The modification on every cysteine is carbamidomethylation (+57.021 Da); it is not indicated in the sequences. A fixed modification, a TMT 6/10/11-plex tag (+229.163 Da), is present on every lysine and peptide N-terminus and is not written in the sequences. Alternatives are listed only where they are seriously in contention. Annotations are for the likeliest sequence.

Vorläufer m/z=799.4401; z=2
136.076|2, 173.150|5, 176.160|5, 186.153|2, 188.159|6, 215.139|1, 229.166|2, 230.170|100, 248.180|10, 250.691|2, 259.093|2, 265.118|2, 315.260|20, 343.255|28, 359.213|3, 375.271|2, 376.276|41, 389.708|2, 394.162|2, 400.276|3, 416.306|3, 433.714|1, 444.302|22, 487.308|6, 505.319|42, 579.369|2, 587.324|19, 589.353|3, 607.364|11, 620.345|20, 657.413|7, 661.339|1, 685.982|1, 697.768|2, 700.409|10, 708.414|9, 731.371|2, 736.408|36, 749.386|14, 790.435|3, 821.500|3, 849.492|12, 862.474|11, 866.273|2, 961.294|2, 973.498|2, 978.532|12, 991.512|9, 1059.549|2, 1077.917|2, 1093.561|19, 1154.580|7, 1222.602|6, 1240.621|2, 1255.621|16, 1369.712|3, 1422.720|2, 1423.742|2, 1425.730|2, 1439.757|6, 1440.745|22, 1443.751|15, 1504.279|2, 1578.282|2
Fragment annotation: 136.076 is imm Y, 230.170 is tag ion, 265.118 is TY internal, 315.260 is a1, 343.255 is b1, 376.276 is y1, 394.162 is TYE internal, 416.306 is a2, 444.302 is b2, 487.308 is y2-18, 505.319 is y2, 579.369 is a3, 589.353 is b3-18, 607.364 is b3, 620.345 is y3, 708.414 is a4, 731.371 is y4-18, 736.408 is b4, 749.386 is y4, 790.435 is precursor-18^2, 821.500 is a5, 849.492 is b5, 862.474 is y5, 973.498 is y6-18, 978.532 is b6, 991.512 is y6, 1093.561 is b7, 1154.580 is y7, 1222.602 is b8, 1255.621 is y8
Proposed peptide: LTYEIEDEK - 99%
Molecular formula: C66[13C]8H118N12[15N]2O24
Error: +0.2 ppm
Intensity explained: 75%
Cleavages seen: 8 of 8
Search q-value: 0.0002
Protein match: Desmoplakin (DSP, P15924)
Taxon: Homo sapiens
Measured neutral mass: 1596.866 Da
Order taken from the database: none

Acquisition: Sample origin: Homo sapiens. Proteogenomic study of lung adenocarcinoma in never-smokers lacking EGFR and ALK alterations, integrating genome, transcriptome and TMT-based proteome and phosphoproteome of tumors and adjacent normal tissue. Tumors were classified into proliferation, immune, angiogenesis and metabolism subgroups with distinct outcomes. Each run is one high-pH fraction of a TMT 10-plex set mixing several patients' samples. The sample: material: lung tissue; clinical group: never-smoker lung adenocarcinoma without EGFR or ALK alteration; extract: tryptic peptides, high-pH reversed-phase fraction, global proteome; fraction: 4. Protein cleavage by trypsin. MS/MS on Q Exactive, fragmentation by HCD.